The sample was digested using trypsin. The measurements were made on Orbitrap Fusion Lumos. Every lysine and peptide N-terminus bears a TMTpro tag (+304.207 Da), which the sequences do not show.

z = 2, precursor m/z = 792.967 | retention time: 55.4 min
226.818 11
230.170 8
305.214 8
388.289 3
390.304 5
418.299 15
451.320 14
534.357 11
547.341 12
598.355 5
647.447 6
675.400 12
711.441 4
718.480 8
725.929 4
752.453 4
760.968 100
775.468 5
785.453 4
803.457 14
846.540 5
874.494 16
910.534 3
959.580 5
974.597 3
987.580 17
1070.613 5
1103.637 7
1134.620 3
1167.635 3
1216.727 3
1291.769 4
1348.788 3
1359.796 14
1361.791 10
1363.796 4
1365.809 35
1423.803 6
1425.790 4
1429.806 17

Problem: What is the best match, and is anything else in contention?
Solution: LEQQALM[Oxidation]K
Confidence: 0.99

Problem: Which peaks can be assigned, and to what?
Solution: 760.968 precursor-CH4SO^2+, 987.580 b6, 874.494 b5, 418.299 b1, 803.457 b4, 451.320 y1, 547.341 b2, 675.400 b3, 534.357 y2-CH4SO, 305.214 whole tag, 718.480 y4-CH4SO, 1103.637 y7-CH4SO, 775.468 a4, 1070.613 b7-CH4SO, 959.580 a6, 390.304 a1, 846.540 y5-CH4SO, 598.355 y2, 711.441 y3, 785.453 b4-H2O, 1167.635 y7, 974.597 y6-CH4SO, 1134.620 b7, 910.534 y5

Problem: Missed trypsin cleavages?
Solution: Zero.

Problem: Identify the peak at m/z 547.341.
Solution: Assignment for m/z 547.341: b2, i.e. the first 2 residues (LE), charge 1+.

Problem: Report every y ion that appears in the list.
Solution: y1, y2, y3, y5 and y7.